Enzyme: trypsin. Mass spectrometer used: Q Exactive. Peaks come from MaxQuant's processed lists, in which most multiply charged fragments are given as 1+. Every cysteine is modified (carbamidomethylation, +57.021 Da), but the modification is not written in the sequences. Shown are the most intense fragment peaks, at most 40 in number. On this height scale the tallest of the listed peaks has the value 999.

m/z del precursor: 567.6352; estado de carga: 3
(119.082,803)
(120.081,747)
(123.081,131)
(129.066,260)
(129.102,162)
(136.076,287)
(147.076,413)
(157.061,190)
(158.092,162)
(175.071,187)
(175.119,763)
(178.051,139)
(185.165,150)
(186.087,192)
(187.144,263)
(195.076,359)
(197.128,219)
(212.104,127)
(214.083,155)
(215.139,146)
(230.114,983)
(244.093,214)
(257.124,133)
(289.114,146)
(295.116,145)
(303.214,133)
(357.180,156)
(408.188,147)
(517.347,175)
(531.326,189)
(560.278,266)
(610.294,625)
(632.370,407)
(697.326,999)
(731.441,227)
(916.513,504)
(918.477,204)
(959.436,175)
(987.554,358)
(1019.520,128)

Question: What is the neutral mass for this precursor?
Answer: 1699.884 Da, calculated as (m/z − 1.00728) × 3.

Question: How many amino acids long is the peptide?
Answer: The peptide is 15 residues long.

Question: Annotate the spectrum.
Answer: y1 (175.119) | y2 (303.214) | y4 (517.347) | y5 (632.370) | y6 (731.441) | y8 (916.513) | y9 (987.554) | b2 (230.114) | y1-NH3 (158.092) | b2-H2O (212.104) | internal QAG (257.124) | internal QLD (357.180)

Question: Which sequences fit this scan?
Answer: TQLDQQAGQVDTLKR, probability 0.99